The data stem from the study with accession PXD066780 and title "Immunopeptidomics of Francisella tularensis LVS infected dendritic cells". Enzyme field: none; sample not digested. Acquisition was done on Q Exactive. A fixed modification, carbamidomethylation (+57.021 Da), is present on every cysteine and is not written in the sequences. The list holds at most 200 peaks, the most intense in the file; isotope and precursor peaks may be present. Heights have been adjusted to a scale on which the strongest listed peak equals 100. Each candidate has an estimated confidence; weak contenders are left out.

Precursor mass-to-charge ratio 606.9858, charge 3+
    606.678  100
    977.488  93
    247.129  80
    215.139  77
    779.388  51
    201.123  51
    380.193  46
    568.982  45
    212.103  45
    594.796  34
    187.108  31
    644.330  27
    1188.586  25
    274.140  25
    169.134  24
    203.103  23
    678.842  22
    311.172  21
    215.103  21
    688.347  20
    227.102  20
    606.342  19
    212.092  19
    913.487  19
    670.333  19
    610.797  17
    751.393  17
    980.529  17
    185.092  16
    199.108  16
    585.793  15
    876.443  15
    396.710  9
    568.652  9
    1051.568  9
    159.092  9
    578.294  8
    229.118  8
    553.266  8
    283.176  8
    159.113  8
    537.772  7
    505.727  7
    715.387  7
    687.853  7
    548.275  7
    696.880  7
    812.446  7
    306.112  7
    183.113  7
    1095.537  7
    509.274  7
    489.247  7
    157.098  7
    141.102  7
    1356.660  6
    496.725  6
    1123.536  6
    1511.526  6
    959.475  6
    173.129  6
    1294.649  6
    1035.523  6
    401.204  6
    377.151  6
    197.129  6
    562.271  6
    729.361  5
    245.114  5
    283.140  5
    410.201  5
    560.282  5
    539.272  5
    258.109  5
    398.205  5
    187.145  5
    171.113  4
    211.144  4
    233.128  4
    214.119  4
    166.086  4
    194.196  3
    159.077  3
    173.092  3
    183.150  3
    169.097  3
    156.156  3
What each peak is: 159.077 b2; 229.118 y2-H2O; 247.129 y2; 306.112 b3; 311.172 internal PNV; 377.151 b4; 398.205 internal PNVS; 401.204 internal SVVD; 410.201 internal PTPN; 489.247 b9(2+); 509.274 internal PTPNV; 537.772 b10(2+); 585.793 b11-H2O(2+); 594.796 b11(2+); 644.330 b12(2+); 678.842 b13-H2O(2+); 687.853 b13(2+); 715.387 b7-CH4SO; 751.393 a7; 779.388 b7; 812.446 b8-CH4SO; 876.443 b8; 913.487 b9-CH4SO; 959.475 b9-H2O; 977.488 b9; 1188.586 b11
Candidates, best first:
1) TGM(+15.99)AFRVPTPNVSVVDL	99%
Formula: C80H131N21O25S | Precursor mass error: +0.5 ppm | Bond coverage: 11 of 16 | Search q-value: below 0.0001 | Order not fixed by the main ion series: T1-G2, F5-V7, D16-L17